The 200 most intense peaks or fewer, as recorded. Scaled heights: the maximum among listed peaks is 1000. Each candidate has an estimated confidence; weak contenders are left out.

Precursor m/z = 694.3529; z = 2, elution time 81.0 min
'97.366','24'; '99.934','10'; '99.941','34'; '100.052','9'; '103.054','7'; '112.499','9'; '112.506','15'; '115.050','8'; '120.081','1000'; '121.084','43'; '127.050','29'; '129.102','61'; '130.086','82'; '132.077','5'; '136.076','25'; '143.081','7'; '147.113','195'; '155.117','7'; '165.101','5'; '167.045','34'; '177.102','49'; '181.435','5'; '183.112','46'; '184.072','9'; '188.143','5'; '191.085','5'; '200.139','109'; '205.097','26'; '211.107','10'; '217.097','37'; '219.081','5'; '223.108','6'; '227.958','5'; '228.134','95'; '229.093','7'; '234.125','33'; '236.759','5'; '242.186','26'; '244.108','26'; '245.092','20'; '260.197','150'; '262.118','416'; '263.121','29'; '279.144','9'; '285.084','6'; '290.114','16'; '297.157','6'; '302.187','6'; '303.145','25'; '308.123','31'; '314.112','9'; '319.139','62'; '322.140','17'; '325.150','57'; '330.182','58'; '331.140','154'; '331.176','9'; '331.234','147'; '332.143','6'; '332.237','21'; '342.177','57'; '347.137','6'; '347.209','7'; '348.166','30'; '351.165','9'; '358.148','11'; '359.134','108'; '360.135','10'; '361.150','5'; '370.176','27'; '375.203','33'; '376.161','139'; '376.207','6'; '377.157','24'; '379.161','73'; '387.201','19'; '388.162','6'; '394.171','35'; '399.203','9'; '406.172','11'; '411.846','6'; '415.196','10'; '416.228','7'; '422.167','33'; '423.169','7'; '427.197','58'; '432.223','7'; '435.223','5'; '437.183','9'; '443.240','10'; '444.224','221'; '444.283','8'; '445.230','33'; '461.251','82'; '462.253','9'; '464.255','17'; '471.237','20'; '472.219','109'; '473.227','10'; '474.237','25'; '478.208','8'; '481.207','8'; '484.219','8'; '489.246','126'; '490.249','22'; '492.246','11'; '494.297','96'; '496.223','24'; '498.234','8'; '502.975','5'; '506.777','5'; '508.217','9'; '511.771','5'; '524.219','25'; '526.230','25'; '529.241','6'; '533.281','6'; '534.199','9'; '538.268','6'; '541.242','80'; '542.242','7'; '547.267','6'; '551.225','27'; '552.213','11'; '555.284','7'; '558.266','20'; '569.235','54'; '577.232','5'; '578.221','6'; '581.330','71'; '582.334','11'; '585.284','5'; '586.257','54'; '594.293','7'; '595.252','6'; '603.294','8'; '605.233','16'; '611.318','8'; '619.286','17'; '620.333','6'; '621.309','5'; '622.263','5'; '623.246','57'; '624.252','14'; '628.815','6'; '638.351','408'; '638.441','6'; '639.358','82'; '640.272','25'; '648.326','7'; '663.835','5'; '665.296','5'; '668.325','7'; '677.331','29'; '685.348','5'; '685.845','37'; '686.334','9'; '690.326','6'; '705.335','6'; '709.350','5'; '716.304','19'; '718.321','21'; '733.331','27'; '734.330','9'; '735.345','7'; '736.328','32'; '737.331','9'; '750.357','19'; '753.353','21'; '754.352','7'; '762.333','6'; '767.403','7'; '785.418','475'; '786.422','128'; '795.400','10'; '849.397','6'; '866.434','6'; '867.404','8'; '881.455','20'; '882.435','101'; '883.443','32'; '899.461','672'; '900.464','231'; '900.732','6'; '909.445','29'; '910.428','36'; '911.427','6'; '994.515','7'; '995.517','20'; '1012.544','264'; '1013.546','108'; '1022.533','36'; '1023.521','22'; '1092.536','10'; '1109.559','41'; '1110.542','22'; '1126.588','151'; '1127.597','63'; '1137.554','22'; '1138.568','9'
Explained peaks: 120.081 -> F immonium, 899.461 -> y(8), 785.418 -> y(7), 262.118 -> b(3), 638.351 -> y(6), 1012.544 -> y(9), 900.464 -> y(8) iso1, 147.113 -> y(1), 1126.588 -> y(10), 260.197 -> y(2), 331.234 -> y(3), 376.161 -> b(4), 786.422 -> y(7) iso1, 489.246 -> b(5), 200.139 -> int(NL-CO), 472.219 -> b(5)-NH3, 1013.546 -> y(9) iso1, 359.134 -> b(4)-NH3, 882.435 -> y(8)-NH3, 494.297 -> y(4), 228.134 -> int(NL), 639.358 -> y(6) iso1, 130.086 -> y(1)-NH3, 461.251 -> a(5), 379.161 -> int(GSYA), 581.330 -> y(5), 1127.597 -> y(10) iso1, 319.139 -> int(GFN), 129.102 -> y(1)-H2O, 342.177 -> int(NLN), 586.257 -> b(6)-NH3, 177.102 -> int(GF-CO), 121.084 -> F immonium iso1, 1109.559 -> y(10)-NH3, 685.845 -> prec-NH3++, 375.203 -> int(FNL), 234.125 -> a(3), 883.443 -> y(8)-NH3 iso1, 308.123 -> int(GSY), 348.166 -> a(4), 263.121 -> b(3) iso1, 733.331 -> b(7)-NH3, 244.108 -> b(3)-H2O, 205.097 -> int(GF), 242.186 -> y(2)-H2O, 136.076 -> Y immonium, 490.249 -> b(5) iso1, 332.237 -> y(3) iso1, 995.517 -> y(9)-NH3, 471.237 -> b(5)-H2O, 881.455 -> y(8)-H2O, 750.357 -> b(7), 322.140 -> int(SYA), 290.114 -> int(GSY-H2O), 582.334 -> y(5) iso1, 406.172 -> int(NFGS), 358.148 -> b(4)-H2O, 473.227 -> b(5)-NH3 iso1, 360.135 -> b(4)-NH3 iso1, 734.330 -> b(7)-NH3 iso1, 462.253 -> a(5) iso1, 115.050 -> b(2), 603.294 -> b(6), 432.223 -> int(GFNL), 767.403 -> y(7)-H2O, 555.284 -> y(10)-NH3++, 628.815 -> y(11)-NH3++, 376.207 -> int(FNL) iso1, 435.223 -> int(SYAL), 506.777 -> y(9)++, 685.348 -> prec-H2O++
Possible peptides:
#1 GGFNLNFGSYALK [99%]
Modifications: none
Monoisotopic mass: 1386.6932 Da
Intensity explained: 74%
Bonds covered: 11 of 12
From protein: Large ribosomal subunit protein uL16 (rplP, A1B034)
Species: Paracoccus denitrificans
Neutral mass: 1386.691 Da

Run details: Organism of origin: Paracoccus denitrificans SD1. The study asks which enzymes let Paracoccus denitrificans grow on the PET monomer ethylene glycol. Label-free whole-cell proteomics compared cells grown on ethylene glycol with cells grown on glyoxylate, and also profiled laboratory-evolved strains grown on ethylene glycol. The sample: material: cells. Digestion enzyme: trypsin. Instrument and fragmentation method: Orbitrap Exploris 480, HCD.